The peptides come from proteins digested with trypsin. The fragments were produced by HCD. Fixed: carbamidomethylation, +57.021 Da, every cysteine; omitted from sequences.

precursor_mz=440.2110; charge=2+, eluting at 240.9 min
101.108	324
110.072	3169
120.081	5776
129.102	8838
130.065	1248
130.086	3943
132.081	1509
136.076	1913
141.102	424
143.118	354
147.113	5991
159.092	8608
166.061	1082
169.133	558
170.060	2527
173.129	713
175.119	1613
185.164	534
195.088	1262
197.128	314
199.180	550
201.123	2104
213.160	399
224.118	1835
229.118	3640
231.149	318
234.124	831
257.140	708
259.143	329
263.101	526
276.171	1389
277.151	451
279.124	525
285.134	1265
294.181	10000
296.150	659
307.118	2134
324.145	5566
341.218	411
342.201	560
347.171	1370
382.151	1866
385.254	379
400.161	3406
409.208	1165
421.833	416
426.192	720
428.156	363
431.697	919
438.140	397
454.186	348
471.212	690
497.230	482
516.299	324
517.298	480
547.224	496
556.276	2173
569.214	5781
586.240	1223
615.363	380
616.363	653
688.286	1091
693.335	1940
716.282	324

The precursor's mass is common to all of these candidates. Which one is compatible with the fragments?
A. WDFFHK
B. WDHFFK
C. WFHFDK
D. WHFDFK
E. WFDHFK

D: WHFDFK. The number of matched b and y ions is 3 for A, 5 for B, 5 for C, 9 for D and 5 for E.

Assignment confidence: 0.99
Ions assigned:
mz,ion
294.181,y2
129.102,y1-18
159.092,Imm-W
147.113,y1
120.081,Imm-F
324.145,b2
130.086,y1-17
400.161,int HFD
110.072,Imm-H
556.276,y4
693.335,y5
276.171,y2-18
347.171,y5^2
285.134,int HF
586.240,b4
409.208,y3
431.697,precursor-17^2
257.140,int HF-28
471.212,b3
296.150,a2
263.101,int FD
277.151,y2-17
101.108,Imm-K